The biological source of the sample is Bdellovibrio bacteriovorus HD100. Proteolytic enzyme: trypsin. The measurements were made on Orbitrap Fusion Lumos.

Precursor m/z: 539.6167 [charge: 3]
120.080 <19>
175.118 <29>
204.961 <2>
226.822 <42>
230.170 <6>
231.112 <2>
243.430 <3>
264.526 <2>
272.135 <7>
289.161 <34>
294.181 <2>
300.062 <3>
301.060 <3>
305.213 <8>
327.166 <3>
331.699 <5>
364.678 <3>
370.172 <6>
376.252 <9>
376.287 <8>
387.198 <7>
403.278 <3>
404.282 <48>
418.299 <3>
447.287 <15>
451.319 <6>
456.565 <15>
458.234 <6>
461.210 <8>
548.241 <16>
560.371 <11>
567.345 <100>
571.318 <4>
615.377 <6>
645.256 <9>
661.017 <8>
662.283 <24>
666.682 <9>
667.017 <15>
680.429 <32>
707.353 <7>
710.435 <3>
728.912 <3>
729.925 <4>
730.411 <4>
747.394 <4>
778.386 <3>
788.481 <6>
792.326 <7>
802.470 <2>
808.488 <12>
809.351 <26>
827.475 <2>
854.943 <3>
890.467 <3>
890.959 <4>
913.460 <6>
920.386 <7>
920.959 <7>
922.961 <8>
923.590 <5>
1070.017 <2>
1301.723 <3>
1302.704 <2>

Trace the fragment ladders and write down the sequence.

Taking the precursor at m/z 539.6167 with its charge of 3+, we get a neutral mass of 1615.828 Da.

y ions read from the C-terminal end; the starting point is water plus a proton (19.018):
y1 175.118: +156.100 = R
y2 289.161: +114.043 = N
y4 461.210: +172.049 = a gap that may be D + G (this step gives no order)
y5 548.241: +87.031 = S
y6 662.283: +114.042 = N
y7 809.351: +147.068 = F
Spacing between the final y ion and MH+: 807.48 = a gap, left open

b ladder, read from the N-terminal end, beginning with a proton (1.007):
b1 404.282: +403.275 = V with the terminal +304.21
b2 567.345: +163.063 = Y
b3 680.429: +113.084 = L/I
b4 808.488: +128.059 = Q

Combined: (tmtpro)-VYLQFNS<172.049>NR. These steps give only the mass of each gap. Each L may be isoleucine.

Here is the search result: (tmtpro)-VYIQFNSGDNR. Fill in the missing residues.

172.049: GD, 172.048 by calculation
The whole peptide comes to 1615.828 Da, against 1615.828 measured.

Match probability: 99%
Ion assignments: immonium F (120.080), y1 (175.118), y2-NH3 (272.135), y2 (289.161), whole tag (305.213), a1 (376.287), b1 (404.282), y4 (461.210), y5 (548.241), b2 (567.345), y6-NH3 (645.256), y6 (662.283), b3 (680.429), y7-NH3 (792.326), b4 (808.488), y7 (809.351), y8-NH3 (920.386)